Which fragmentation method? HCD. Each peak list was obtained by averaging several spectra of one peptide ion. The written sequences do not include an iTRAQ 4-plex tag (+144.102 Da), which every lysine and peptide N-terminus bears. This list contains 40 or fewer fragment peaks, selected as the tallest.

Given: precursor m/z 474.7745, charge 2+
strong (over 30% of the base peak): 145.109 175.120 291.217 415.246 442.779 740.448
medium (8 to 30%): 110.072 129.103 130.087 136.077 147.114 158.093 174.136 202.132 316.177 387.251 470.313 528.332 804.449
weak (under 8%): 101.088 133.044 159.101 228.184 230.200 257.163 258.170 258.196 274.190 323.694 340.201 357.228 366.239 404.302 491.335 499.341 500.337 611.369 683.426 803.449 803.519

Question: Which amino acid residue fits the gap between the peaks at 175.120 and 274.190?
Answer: The match is valine (V): gap 99.070, residue mass 99.068.

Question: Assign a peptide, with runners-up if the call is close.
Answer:
* GNVIM[Oxidation]VR - 99%

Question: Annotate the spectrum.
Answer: 145.109: cleaved tag; 158.093: y(1)-NH3; 174.136: a(1); 175.120: y(1); 202.132: b(1); 257.163: y(2)-NH3; 274.190: y(2); 316.177: b(2); 357.228: y(3)-CH4SO; 387.251: a(3); 415.246: b(3); 442.779: prec-CH4SO++; 470.313: y(4)-CH4SO; 500.337: a(4); 528.332: b(4); 611.369: b(5)-CH4SO; 683.426: y(6)-CH4SO

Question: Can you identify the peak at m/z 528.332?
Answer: The peak at m/z 528.332 is the ion b(4), which here means the first 4 residues (GNVI), charge 1+.